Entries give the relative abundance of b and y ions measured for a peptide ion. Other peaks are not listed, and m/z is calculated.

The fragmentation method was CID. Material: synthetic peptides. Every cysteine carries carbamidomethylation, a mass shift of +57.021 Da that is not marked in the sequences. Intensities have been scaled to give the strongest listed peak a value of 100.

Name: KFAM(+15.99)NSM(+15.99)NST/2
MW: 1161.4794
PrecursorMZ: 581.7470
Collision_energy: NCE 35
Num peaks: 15
207.0975 2 y2
321.1405 3 y3
347.2078 3 b3
348.1627 2 b6++
468.1759 5 y4
478.7019 4 b8++
494.2432 11 b4
522.2179 100 b9++
555.2079 38 y5
669.2509 5 y6
695.3181 2 b6
816.2863 8 y7
842.3535 12 b7
887.3234 2 y8
956.3964 13 b8

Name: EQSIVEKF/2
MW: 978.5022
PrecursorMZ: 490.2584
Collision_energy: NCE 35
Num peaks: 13
166.0863 10 y1
258.1085 4 b2
294.1812 27 y2
345.1405 1 b3
407.7189 7 b7++
423.2238 56 y3
458.2245 8 b4
522.2922 100 y4
557.2930 2 b5
635.3763 5 y5
686.3356 2 b6
722.4083 19 y6
814.4305 6 b7

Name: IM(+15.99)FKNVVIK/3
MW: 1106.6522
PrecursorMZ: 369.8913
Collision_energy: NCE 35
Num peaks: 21
147.1128 8 y1
180.1363 28 y3++
229.6705 2 y4++
260.1969 18 y2
261.1267 15 b2
268.6487 6 b4++
286.6920 3 y5++
325.6702 3 b5++
350.7394 3 y6++
359.2653 51 y3
375.2044 4 b6++
408.1952 4 b3
424.2737 100 y7++
458.3337 13 y4
481.2806 6 b8++
497.7914 62 y8++
536.2901 8 b4
572.3766 7 y5
650.3331 5 b5
749.4014 5 b6
848.4698 2 b7

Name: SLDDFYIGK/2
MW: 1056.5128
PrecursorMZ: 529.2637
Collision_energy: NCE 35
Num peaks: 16
201.1234 22 b2
204.1343 9 y2
316.1503 7 b3
317.2183 7 y3
371.6921 2 y6++
429.2056 1 y7++
431.1772 3 b4
480.2816 8 y4
485.7477 5 y8++
578.2457 3 b5
627.3501 6 y5
741.3090 4 b6
742.3770 13 y6
854.3931 7 b7
857.4039 100 y7
911.4146 6 b8

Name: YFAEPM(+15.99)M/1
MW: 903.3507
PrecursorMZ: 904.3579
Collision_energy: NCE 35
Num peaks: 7
297.0937 5 y2
394.1465 100 y3
511.2187 2 b4
523.1891 4 y4
594.2262 6 y5
608.2715 2 b5
755.3069 19 b6

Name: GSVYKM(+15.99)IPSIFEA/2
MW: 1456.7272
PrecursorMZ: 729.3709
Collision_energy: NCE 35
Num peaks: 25
366.1660 14 y3
407.1925 2 b4
446.7335 2 b8++
479.2500 2 y4
490.2495 3 b9++
526.2783 3 y9++
535.2875 3 b5
546.7916 9 b10++
566.2820 3 y5
607.8099 8 y10++
620.3257 23 b11++
657.3441 7 y11++
663.3348 89 y6
682.3229 7 b6
684.8470 84 b12++
700.8602 100 y12++
776.4189 3 y7
795.4069 95 b7
892.4597 7 b8
923.4543 3 y8
979.4918 6 b9
1051.5492 7 y9
1092.5758 55 b10
1214.6125 3 y10
1239.6442 16 b11

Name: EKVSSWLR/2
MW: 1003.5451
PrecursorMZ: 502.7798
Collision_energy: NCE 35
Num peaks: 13
175.1190 9 y1
222.6263 14 b4++
258.1448 9 b2
288.2030 8 y2
357.2133 27 b3
374.2110 1 y6++
438.2585 27 y7++
444.2453 4 b4
474.2823 29 y3
561.3143 21 y4
648.3464 83 y5
747.4148 100 y6
830.4407 3 b7

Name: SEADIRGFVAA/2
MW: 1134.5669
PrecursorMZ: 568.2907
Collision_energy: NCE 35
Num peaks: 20
161.0921 1 y2
217.0819 8 b2
260.1605 3 y3
288.1190 5 b3
403.1460 5 b4
424.7349 2 y8++
438.7141 2 b8++
460.2534 6 y9++
464.2504 3 y5
488.2484 24 b9++
516.2300 5 b5
523.7669 100 b10++
524.7747 1 y10++
620.3515 7 y6
672.3311 7 b6
733.4355 5 y7
848.4625 6 y8
876.4210 14 b8
919.4996 15 y9
975.4894 43 b9

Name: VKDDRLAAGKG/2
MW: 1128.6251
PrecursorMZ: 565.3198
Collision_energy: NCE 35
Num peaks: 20
204.1343 1 y2
228.1707 6 b2
261.1557 8 y3
332.1928 9 y4
343.1976 17 b3
364.2085 1 b6++
403.2299 2 y5
435.2456 3 b8++
451.7382 4 y9++
458.2245 9 b4
463.7563 2 b9++
516.3140 28 y6
527.8038 100 b10++
614.3256 4 b5
672.4152 16 y7
787.4421 24 y8
798.4468 15 b7
869.4839 24 b8
902.4690 36 y9
926.5054 19 b9